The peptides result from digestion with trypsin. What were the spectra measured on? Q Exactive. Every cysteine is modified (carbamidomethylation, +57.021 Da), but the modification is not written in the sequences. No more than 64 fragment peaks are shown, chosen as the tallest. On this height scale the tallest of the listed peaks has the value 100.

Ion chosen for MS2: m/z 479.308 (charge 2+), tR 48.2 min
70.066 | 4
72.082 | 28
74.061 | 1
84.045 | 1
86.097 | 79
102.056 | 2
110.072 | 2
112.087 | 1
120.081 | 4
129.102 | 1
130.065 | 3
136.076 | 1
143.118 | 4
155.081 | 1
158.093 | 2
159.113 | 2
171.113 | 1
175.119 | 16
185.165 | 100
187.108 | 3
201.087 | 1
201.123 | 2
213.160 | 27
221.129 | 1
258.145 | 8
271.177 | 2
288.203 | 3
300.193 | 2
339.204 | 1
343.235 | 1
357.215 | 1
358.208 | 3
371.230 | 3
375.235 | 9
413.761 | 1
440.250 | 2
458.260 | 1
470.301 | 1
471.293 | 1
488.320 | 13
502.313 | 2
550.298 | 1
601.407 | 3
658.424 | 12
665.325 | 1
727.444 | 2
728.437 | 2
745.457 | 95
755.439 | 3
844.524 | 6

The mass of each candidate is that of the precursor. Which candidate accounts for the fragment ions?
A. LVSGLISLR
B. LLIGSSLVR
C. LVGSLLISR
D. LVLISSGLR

Candidate A, LVSGLISLR.

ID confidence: very high
Assigned peaks: 72.082 imm. V; 86.097 imm. L/I; 112.087 imm. R-NH3; 143.118 int(GL-CO); 158.093 y1-NH3; 159.113 int(VS-CO); 171.113 int(GL); 175.119 y1; 185.165 a2; 187.108 int(VS); 201.123 int(IS); 213.160 b2; 258.145 int(SGL); 271.177 y2-NH3; 288.203 y2; 300.193 b3; 339.204 b4-H2O; 357.215 b4; 358.208 y3-NH3; 371.230 int(SGLI); 375.235 y3; 413.761 y8-H2O(2+); 470.301 b5; 471.293 y4-NH3; 488.320 y4; 601.407 y5; 658.424 y6; 727.444 y7-H2O; 728.437 y7-NH3; 745.457 y7; 844.524 y8